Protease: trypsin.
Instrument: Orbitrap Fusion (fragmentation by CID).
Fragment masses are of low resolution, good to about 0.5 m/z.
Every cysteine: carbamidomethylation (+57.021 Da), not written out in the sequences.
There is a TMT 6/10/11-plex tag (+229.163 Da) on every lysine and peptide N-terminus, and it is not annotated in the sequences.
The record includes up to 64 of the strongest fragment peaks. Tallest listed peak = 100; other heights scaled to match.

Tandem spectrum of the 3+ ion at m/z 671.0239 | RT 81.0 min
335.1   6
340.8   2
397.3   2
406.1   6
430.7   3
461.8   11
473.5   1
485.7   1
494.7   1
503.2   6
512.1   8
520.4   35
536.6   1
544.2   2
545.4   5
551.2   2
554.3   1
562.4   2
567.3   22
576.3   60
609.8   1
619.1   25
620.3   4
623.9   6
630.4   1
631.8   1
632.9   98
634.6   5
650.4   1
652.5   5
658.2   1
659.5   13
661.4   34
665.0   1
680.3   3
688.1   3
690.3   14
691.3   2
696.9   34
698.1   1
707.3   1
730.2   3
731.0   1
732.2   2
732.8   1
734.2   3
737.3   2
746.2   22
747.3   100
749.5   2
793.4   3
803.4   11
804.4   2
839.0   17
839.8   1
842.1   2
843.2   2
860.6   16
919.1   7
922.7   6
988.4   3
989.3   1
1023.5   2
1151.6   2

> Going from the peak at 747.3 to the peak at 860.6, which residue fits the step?
A difference of 113.3 is observed; it matches leucine or isoleucine (L/I), residue mass 113.1.

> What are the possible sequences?
HAIELETQLGAVNACR, probability 0.99

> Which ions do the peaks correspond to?
335.1: y2; 406.1: y3; 520.4: y4; 619.1: y5; 690.3: y6; 747.3: y7; 860.6: y8; 430.7: y8^2; 988.4: y9; 545.4: y10^2; 551.2: b3; 680.3: b4; 340.8: b4^2; 793.4: b5; 397.3: b5^2; 461.8: b6^2; 576.3: b8^2; 632.9: b9^2; 661.4: b10^2; 696.9: b11^2; 746.2: b12^2; 803.4: b13^2; 839.0: b14^2; 919.1: b15^2; 503.2: y4-17; 730.2: y7-17; 567.3: b8-18^2; 623.9: b9-18^2; 620.3: y5 iso1; 691.3: y6 iso1; 731.0: y7-17 iso1; 989.3: y9 iso1

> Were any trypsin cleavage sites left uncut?
None.

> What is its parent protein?
Uncharacterized protein (PAPYR_11591, A0ABQ8U3E5), residues 437 to 452.